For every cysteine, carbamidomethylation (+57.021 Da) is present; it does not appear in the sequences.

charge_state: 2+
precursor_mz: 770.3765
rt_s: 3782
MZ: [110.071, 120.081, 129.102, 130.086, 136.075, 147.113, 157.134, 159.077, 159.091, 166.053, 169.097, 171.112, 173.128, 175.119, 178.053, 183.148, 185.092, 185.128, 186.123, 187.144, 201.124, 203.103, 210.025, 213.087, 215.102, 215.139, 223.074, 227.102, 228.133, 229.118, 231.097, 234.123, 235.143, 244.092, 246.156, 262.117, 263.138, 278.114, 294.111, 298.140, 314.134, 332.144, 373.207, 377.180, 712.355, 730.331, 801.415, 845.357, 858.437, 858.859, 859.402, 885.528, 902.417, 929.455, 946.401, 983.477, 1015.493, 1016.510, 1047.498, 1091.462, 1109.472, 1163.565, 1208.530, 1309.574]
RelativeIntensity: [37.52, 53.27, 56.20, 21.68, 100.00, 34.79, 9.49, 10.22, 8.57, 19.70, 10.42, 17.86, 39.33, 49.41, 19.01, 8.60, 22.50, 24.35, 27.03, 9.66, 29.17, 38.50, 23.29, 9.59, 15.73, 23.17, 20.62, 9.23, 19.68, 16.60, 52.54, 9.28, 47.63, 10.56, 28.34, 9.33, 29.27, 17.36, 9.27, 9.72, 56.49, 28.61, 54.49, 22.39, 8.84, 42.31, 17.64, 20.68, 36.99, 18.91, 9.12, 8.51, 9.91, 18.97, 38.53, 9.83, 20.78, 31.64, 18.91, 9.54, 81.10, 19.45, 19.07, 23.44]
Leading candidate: VYNFSAGPSMLPEK (very strong)
PTMs: none | Theoretical neutral mass: 1538.7439 Da | Error: -3.5 ppm | Intensity explained: 32% | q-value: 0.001 | Stretches of unproven order: V1-Y2, S5-A6, P8-L11, P12-E13
Interpreted peaks: 136.075 (Imm-Y) | 129.102 (y1-H2O) | 373.207 (y3) | 120.081 (Imm-F) | 235.143 (a2) | 858.437 (y8) | 147.113 (y1) | 1016.510 (y10) | 263.138 (b2) | 377.180 (b3) | 130.086 (y1-NH3) | 1163.565 (y11) | 801.415 (y7)

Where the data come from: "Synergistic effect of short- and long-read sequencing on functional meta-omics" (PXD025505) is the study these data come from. Recorded for this sample: organism: human gut metagenome; material: feces; clinical group: healthy; extract: protein fraction from sequential DNA/RNA/protein extraction, in-gel tryptic digest. Cleaved with trypsin. Spectra from Q Exactive HF.